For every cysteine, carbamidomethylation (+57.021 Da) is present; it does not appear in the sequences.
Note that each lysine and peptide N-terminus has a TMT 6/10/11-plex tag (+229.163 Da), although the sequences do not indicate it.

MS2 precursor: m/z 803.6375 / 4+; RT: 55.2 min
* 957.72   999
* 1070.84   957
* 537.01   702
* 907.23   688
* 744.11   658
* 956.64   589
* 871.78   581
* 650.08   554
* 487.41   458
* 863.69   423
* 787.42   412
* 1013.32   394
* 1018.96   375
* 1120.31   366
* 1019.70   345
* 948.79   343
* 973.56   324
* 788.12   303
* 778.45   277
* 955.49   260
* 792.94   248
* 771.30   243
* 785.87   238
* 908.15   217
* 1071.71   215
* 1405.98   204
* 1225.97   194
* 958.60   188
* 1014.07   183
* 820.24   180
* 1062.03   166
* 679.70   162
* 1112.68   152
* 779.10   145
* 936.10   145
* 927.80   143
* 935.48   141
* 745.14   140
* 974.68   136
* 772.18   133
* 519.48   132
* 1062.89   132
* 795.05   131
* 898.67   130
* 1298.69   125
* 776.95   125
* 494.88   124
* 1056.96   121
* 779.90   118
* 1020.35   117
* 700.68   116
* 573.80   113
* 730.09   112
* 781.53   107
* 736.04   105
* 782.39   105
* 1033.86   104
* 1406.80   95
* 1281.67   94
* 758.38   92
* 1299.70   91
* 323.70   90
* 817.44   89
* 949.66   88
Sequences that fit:
1. DSSSRPETGPNESPAATPEVPTEEDARR - confident, 99%
Formula: C128[13C]4H212N39[15N]O53 | Theoretical neutral mass: 3210.5228 Da | Error: -0.6 ppm | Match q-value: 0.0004 | Source protein: Retinol-binding protein 3 (Rbp3, P49194) | Species: Mus musculus | Measured neutral mass: 3210.521 Da | Order not shown by the fragments: S2-R5, P6-E7, T8-G9, P10-E12, P18-E19, P21-E23, E24-D25, A26-R27
Fragment annotation: 957.72 b17++ | 1070.84 b19++ | 537.01 y9++ | 907.23 b16++ | 744.11 b12++ | 956.64 y27+++ | 871.78 b15++ | 650.08 y11++ | 487.41 y8++ | 863.69 y16++ | 787.42 b13++ | 1013.32 b27+++ | 1120.31 b20++ | 973.56 y8+ | 955.49 y8-H2O+ | 771.30 y14++ | 1405.98 b25++ | 1225.97 y23++ | 820.24 y15++ | 1112.68 y21++ | 927.80 y17++ or y26+++ | 974.68 y8+ 13C | 1298.69 y11+ | 494.88 b7++ | 573.80 b9++ | 1033.86 y19++ | 1281.67 y11-NH3+ | 758.38 y6-NH3+ | 1299.70 y11+ 13C | 323.70 y5++

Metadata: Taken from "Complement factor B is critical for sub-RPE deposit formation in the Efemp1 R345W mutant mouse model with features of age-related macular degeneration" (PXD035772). Species of origin: Mus musculus. Digest: trypsin. Fragment spectra were generated by CID and measured on Orbitrap Fusion Lumos. MS2 resolution: low (0.5 m/z tolerance).